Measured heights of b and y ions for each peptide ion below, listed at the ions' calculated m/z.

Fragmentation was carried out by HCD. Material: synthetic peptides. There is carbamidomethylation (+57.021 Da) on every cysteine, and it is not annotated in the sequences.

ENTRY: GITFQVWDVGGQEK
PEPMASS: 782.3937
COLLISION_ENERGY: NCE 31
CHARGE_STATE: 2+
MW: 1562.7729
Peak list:
147.1128/135 (y1)
171.1128/213 (b2)
272.1605/326 (b3)
419.2289/53 (b4)
461.2354/141 (y4)
518.2569/541 (y5)
547.2875/49 (b5)
617.3253/434 (y6)
732.3522/415 (y7)
918.4316/1000 (y8)
1017.5000/559 (y9)
1145.5586/252 (y10)
1393.6747/51 (y12)

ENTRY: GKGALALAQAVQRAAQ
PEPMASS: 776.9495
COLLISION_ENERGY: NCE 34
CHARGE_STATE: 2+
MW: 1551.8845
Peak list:
147.0764/169 (y1)
186.1237/230 (b2)
218.1135/21 (y2)
243.1452/59 (b3)
314.1823/227 (b4)
427.2664/225 (b5)
445.2518/143 (y4)
498.3035/294 (b6)
573.3104/159 (y5)
611.3875/177 (b7)
632.8779/45 (b13 2+)
668.3964/44 (b14 2+)
672.3787/175 (y6)
682.4246/106 (b8)
703.9150/77 (b15 2+)
743.4158/362 (y7)
748.4388/25 (y15 2+)
810.4832/48 (b9)
871.4744/444 (y8)
881.5203/61 (b10)
942.5115/1000 (y9)
980.5887/58 (b11)
1055.5956/799 (y10)
1126.6327/817 (y11)
1239.7168/336 (y12)
1310.7539/83 (y13)
1367.7754/264 (y14)
1406.8226/22 (b15)

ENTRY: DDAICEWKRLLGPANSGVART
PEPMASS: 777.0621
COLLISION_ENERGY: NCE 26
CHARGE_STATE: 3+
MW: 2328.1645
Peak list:
120.0655/41 (y1)
231.0612/184 (b2)
302.0983/880 (b3)
347.2037/34 (y3)
415.1823/268 (b4)
436.7329/271 (y9 2+)
465.2436/148 (y10 2+)
503.2936/86 (y5)
575.2130/54 (b5)
587.7691/149 (b9 2+)
590.3256/96 (y6)
644.3112/180 (b10 2+)
656.3782/404 (y13 2+)
700.8532/578 (b11 2+)
704.2556/75 (b6)
704.3686/150 (y7)
720.4257/240 (y14 2+)
729.3639/260 (b12 2+)
775.4057/51 (y8)
813.4653/427 (y15 2+)
872.4584/308 (y9)
877.9866/311 (y16 2+)
890.3349/46 (b7)
913.9464/41 (b16 2+)
929.4799/657 (y10)
958.0020/1000 (y17 2+)
991.9913/32 (b18 2+)
1014.5440/146 (y18 2+)
1042.5640/81 (y11)
1050.0626/55 (y19 2+)

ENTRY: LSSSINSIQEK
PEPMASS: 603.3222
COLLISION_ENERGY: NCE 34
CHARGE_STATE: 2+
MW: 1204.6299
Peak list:
147.1128/213 (y1)
201.1234/523 (b2)
276.1554/125 (y2)
288.1554/37 (b3)
375.1874/68 (b4)
404.2140/357 (y3)
517.2980/165 (y4)
602.3144/29 (b6)
604.3301/364 (y5)
718.3730/1000 (y6)
831.4570/308 (y7)
918.4891/343 (y8)
1005.5211/638 (y9)
1092.5531/459 (y10)

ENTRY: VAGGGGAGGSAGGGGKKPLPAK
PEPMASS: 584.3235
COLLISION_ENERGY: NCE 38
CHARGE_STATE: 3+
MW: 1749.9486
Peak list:
147.1128/144 (y1)
171.1128/547 (b2)
218.1499/97 (y2)
228.1343/110 (b3)
285.1557/30 (b4)
315.2027/1000 (y3)
428.2867/44 (y4)
448.2898/23 (y9 2+)
476.8005/68 (y10 2+)
505.3113/177 (y11 2+)
525.3395/385 (y5)
540.8298/141 (y12 2+)
584.3458/196 (y13 2+)
612.8566/240 (y14 2+)
641.3673/831 (y15 2+)
653.4344/127 (y6)
676.8859/214 (y16 2+)
705.3966/213 (y17 2+)
733.9073/205 (y18 2+)
762.4181/181 (y19 2+)
781.5294/21 (y7)
790.9288/576 (y20 2+)
826.4474/247 (y21 2+)
838.5509/48 (y8)
895.5724/64 (y9)
952.5938/140 (y10)
1009.6153/385 (y11)
1080.6523/168 (y12)
1167.6844/81 (y13)
1224.7059/83 (y14)
1281.7274/113 (y15)

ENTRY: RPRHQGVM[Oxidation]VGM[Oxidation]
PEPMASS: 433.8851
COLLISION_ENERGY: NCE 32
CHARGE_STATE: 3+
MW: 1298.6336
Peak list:
166.0532/650 (y1)
223.0747/316 (y2)
366.7043/146 (b6 2+)
416.2385/874 (b7 2+)
489.7562/1000 (b8 2+)
539.2903/102 (b9 2+)
567.8011/316 (b10 2+)

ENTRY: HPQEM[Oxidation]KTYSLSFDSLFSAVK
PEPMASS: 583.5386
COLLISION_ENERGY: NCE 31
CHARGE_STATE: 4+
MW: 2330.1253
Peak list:
147.1128/130 (y1)
235.1190/110 (b2)
246.1812/79 (y2)
276.1630/57 (y5 2+)
317.2183/67 (y3)
332.7050/42 (y6 2+)
404.2504/299 (y4)
440.2081/36 (b11 3+)
492.2201/17 (b4)
551.3188/1000 (y5)
556.5839/30 (b14 3+)
559.7504/72 (b9 2+)
564.9663/39 (y15 3+)
616.2924/111 (b10 2+)
639.2555/41 (b5)
659.8085/138 (b11 2+)
664.4028/204 (y6)
751.4349/327 (y7)
790.8561/202 (b13 2+)
834.3721/90 (b14 2+)
866.4618/257 (y8)
890.9142/27 (b15 2+)
1013.5302/50 (y9)

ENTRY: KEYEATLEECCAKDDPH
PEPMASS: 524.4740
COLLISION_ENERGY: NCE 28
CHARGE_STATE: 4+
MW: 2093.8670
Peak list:
156.0768/623 (y1)
253.1295/1000 (y2)
258.1448/32 (b2)
275.6290/18 (b4 2+)
361.6714/40 (b6 2+)
368.1565/16 (y3)
421.2082/32 (b3)
421.6767/28 (y7 2+)
458.5202/15 (y11 3+)
501.6920/70 (y8 2+)
550.2507/155 (b4)
566.2133/121 (y9 2+)
611.2784/16 (y5)
621.2878/224 (b5)
630.7346/350 (y10 2+)
682.3155/40 (y6)
687.2767/157 (y11 2+)
722.3356/220 (b6)
835.4196/64 (b7)
842.3461/23 (y7)
1002.3768/18 (y8)

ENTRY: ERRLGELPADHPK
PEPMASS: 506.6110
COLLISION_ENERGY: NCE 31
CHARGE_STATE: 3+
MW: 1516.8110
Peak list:
147.1128/99 (y1)
221.6297/6 (b3 2+)
244.1656/595 (y2)
332.6743/43 (y6 2+)
371.2037/65 (b6 2+)
381.2245/77 (y3)
427.7458/23 (b7 2+)
511.7907/19 (b9 2+)
555.3362/18 (b4)
567.2885/13 (y5)
569.3042/1000 (b10 2+)
616.8409/12 (y11 2+)
637.8336/638 (b11 2+)
664.3413/67 (y6)
686.3600/10 (b12 2+)
1137.6011/9 (b10)

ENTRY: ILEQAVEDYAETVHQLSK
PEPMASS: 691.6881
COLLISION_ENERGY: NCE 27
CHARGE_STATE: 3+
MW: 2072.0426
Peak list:
147.1128/70 (y1)
227.1754/668 (b2)
234.1448/88 (y2)
347.2289/46 (y3)
356.2110/159 (y6 2+)
356.2180/159 (b3)
406.7349/23 (y7 2+)
471.2562/28 (y8 2+)
475.2875/93 (y4)
484.2766/59 (b4)
506.7747/19 (y9 2+)
555.3137/84 (b5)
588.3064/95 (y10 2+)
612.3464/172 (y5)
645.8199/131 (y11 2+)
710.3412/446 (y12 2+)
759.8754/433 (y13 2+)
795.3939/574 (y14 2+)
812.4625/142 (y7)
859.4232/395 (y15 2+)
898.4517/46 (b8)
923.9445/1000 (y16 2+)
941.5051/120 (y8)
980.4866/299 (y17 2+)
1012.5422/127 (y9)
1175.6055/66 (y10)
1290.6324/78 (y11)
1419.6750/98 (y12)
1518.7434/23 (y13)
1589.7805/23 (y14)

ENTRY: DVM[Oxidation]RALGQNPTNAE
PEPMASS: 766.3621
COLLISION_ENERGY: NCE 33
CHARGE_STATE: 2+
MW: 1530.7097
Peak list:
148.0604/139 (y1)
215.1026/72 (b2)
219.0975/250 (y2)
333.1405/171 (y3)
362.1380/40 (b3)
380.1945/13 (b7 2+)
434.1881/49 (y4)
444.2238/42 (b8 2+)
501.2453/152 (b9 2+)
518.2391/128 (b4)
531.2409/627 (y5)
549.7717/49 (b10 2+)
585.7968/14 (y11 2+)
589.2762/192 (b5)
600.2955/45 (b11 2+)
645.2839/81 (y6)
657.3170/10 (b12 2+)
692.8355/171 (b13 2+)
702.3604/574 (b6)
759.3818/135 (b7)
830.3639/14 (y8)
887.4404/449 (b8)
943.4479/7 (y9)
1001.4833/1000 (b9)
1170.5862/22 (y11)
1199.5837/96 (b11)
1313.6267/41 (b12)
1317.6216/9 (y12)

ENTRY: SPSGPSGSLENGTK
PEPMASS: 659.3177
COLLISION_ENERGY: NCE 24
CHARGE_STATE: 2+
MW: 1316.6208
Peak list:
147.1128/165 (y1)
185.0921/1000 (b2)
248.1605/90 (y2)
272.1241/562 (b3)
305.1819/573 (y3)
329.1456/868 (b4)
419.2249/231 (y4)
426.1983/88 (b5)
495.2485/445 (y10 2+)
513.2303/229 (b6)
523.7593/238 (y11 2+)
548.2675/137 (y5)
567.2753/502 (y12 2+)
570.2518/105 (b7)
615.8017/913 (y13 2+)
657.2839/89 (b8)
661.3515/121 (y6)
748.3835/177 (y7)
770.3679/156 (b9)
805.4050/292 (y8)
892.4371/160 (y9)
899.4105/460 (b10)
989.4898/878 (y10)
1046.5112/493 (y11)
1070.4749/54 (b12)
1133.5433/606 (y12)
1171.5226/43 (b13)

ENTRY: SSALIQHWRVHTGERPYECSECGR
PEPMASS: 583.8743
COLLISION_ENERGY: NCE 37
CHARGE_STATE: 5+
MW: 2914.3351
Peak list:
175.0713/404 (b2)
175.1190/172 (y1)
232.1404/115 (y2)
246.1084/98 (b3)
359.1925/63 (b4)
392.1711/427 (y3)
472.2766/17 (b5)
521.2137/145 (y4)
579.2211/40 (y9 2+)
608.2457/161 (y5)
657.2717/109 (y10 2+)
664.9636/156 (y16 3+)
726.9901/580 (y17 3+)
737.3891/22 (b13 2+)
750.3037/166 (y12 2+)
768.2763/152 (y6)
772.6763/892 (y18 3+)
800.8276/275 (y13 2+)
815.3625/1000 (y19 3+)
853.0573/631 (y20 3+)
869.3571/146 (y14 2+)
890.7520/139 (y21 3+)
897.3189/59 (y7)
918.8912/103 (y15 2+)
1060.3822/30 (y8)
1157.4351/189 (y9)

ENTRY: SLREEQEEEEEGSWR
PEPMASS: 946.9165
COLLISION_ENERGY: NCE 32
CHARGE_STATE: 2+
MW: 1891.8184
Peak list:
175.1190/786 (y1)
201.1234/242 (b2)
357.2245/350 (b3)
361.1983/154 (y2)
486.2671/144 (b4)
505.2518/1000 (y4)
615.3097/458 (b5)
634.2944/465 (y5)
763.3369/438 (y6)
872.4108/390 (b7)
892.3795/384 (y7)
1001.4534/400 (b8)
1021.4221/361 (y8)
1130.4960/400 (b9)
1150.4647/345 (y9)
1259.5386/259 (b10)
1278.5233/424 (y10)
1388.5812/542 (b11)
1407.5659/188 (y11)
1445.6027/138 (b12)
1532.6346/229 (b13)
1536.6085/330 (y12)
1718.7140/147 (b14)